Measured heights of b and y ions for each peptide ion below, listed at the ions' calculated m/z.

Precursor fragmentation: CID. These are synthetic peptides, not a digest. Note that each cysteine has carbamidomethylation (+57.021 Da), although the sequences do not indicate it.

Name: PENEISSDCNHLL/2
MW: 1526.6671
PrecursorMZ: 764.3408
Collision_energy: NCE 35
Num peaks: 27
227.103 5 b2
341.146 14 b3
382.245 2 y3
470.188 34 b4
473.208 1 y8(2+)
496.288 3 y4
529.750 2 y9(2+)
583.272 34 b5
594.272 2 y10(2+)
642.251 61 b11(2+)
651.293 7 y11(2+)
656.318 23 y5
670.304 14 b6
698.794 84 b12(2+)
715.814 5 y12(2+)
757.336 1 b7
771.345 4 y6
858.377 29 y7
872.363 14 b8
945.409 100 y8
1032.394 3 b9
1058.494 30 y9
1146.437 4 b10
1187.536 7 y10
1283.496 3 b11
1301.579 19 y11
1430.622 1 y12

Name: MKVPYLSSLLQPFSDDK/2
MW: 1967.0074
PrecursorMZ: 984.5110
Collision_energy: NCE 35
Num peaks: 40
359.211 25 b3
377.167 10 y3
456.264 5 b4
464.199 20 y4
531.777 10 y9(2+)
566.825 5 b10(2+)
575.293 5 y10(2+)
611.267 10 y5
618.809 10 y11(2+)
619.327 10 b5
679.381 5 b12(2+)
708.320 85 y6
732.411 25 b6
752.915 15 b13(2+)
756.883 25 y13(2+)
796.431 25 b14(2+)
805.409 25 y14(2+)
819.443 60 b7
836.378 35 y7
853.945 35 b15(2+)
854.943 45 y15(2+)
906.475 30 b8
911.458 65 b16(2+)
918.991 35 y16(2+)
949.463 65 y8
1019.559 20 b9
1062.547 20 y9
1132.643 35 b10
1149.579 20 y10
1236.611 35 y11
1260.702 60 b11
1349.695 20 y12
1357.755 10 b12
1504.823 15 b13
1512.758 10 y13
1591.855 15 b14
1609.811 100 y14
1706.882 30 b15
1708.879 15 y15
1821.909 10 b16

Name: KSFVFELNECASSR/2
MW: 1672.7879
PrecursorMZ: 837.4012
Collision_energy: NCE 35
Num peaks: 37
262.151 3 y2
349.183 10 y3
363.203 4 b3
412.172 3 y7(2+)
420.220 6 y4
426.237 4 b7(2+)
462.271 16 b4
468.714 2 y8(2+)
483.258 1 b8(2+)
533.235 2 y9(2+)
547.779 6 b9(2+)
580.251 36 y5
606.769 5 y10(2+)
609.340 22 b5
627.795 3 b10(2+)
656.304 4 y11(2+)
663.313 4 b11(2+)
706.829 10 b12(2+)
709.293 31 y6
729.838 5 y12(2+)
738.382 27 b6
750.345 2 b13(2+)
773.354 16 y13(2+)
823.336 77 y7
851.466 14 b7
936.420 68 y8
965.509 10 b8
1065.463 74 y9
1094.552 13 b9
1212.531 100 y10
1254.582 3 b10
1311.600 22 y11
1325.620 7 b11
1412.651 5 b12
1458.668 17 y12
1499.683 2 b13
1545.700 27 y13